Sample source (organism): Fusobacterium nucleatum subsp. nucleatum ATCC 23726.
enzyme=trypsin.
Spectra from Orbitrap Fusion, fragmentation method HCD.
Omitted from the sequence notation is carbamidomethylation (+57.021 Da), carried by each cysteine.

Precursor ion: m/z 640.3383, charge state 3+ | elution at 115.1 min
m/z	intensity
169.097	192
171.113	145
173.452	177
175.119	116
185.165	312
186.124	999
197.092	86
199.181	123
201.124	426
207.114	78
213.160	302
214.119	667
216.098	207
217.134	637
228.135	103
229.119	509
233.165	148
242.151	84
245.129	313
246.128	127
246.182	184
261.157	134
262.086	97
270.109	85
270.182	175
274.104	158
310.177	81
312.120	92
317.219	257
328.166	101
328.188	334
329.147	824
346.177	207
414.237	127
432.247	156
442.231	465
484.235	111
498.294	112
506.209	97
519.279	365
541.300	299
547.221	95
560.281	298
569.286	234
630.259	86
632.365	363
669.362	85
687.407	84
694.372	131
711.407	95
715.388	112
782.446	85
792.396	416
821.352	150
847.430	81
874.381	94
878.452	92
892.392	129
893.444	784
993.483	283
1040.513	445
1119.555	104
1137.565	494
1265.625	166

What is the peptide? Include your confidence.
NVDIVIGAPFTCLSDAVK, 0.99

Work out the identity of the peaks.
{"internal AP": 169.097, "internal IG": 171.113, "internal IV-28": 185.165, "a2": 186.124, "b2-17": 197.092, "internal LS": 201.124, "internal IV": 213.160, "b2": 214.119, "internal PF-28": 217.134, "internal DI": 229.119, "internal IGA": 242.151, "internal PF": 245.129, "y2": 246.182, "internal TC": 262.086, "internal VIG": 270.182, "internal SDA": 274.104, "b3-17": 312.120, "y3": 317.219, "internal PFT-18": 328.166, "internal VDI": 328.188, "b3": 329.147, "internal PFT": 346.177, "y4-18": 414.237, "y4": 432.247, "b4": 442.231, "internal PFTC": 506.209, "y5": 519.279, "b5": 541.300, "y10-18(2+)": 560.281, "y10(2+)": 569.286, "y6": 632.365, "b7": 711.407, "b8": 782.446, "y7": 792.396, "y8": 893.444, "y9": 1040.513, "y10-18": 1119.555, "y10": 1137.565, "y12": 1265.625}

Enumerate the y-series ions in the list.
y2, y3, y4, y5, y6, y7, y8, y9, y10 and y12.